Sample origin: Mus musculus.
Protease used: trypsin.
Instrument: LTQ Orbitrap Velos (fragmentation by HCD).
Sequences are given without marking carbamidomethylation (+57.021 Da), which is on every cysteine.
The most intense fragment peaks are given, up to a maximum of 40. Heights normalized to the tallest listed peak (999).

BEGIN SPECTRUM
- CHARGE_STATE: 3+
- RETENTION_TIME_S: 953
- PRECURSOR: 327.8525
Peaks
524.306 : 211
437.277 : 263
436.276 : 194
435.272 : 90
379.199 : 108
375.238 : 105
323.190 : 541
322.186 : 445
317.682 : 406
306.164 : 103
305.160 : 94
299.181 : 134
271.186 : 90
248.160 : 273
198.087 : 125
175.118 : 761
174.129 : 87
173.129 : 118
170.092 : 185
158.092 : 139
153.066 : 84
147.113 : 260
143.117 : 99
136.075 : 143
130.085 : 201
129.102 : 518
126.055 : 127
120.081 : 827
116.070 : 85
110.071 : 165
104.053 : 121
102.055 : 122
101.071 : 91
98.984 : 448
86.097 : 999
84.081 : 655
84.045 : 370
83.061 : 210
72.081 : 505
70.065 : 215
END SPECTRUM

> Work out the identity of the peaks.
72.08: imm V | 84.05: imm E-H2O | 84.08: imm K-NH3 | 102.06: imm E | 104.05: imm M | 116.07: y2-NH3++ | 120.08: imm F | 129.10: y1-H2O | 130.09: y1-NH3 | 147.11: y1 | 248.16: y2 | 375.24: b3 | 379.20: y3

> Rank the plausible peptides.
1) KFVEVMTK | 0.98

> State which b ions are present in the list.
b3.

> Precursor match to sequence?
Compared with the calculated m/z (327.8528), the error amounts to -0.8 ppm.

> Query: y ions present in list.
y1, y2 and y3.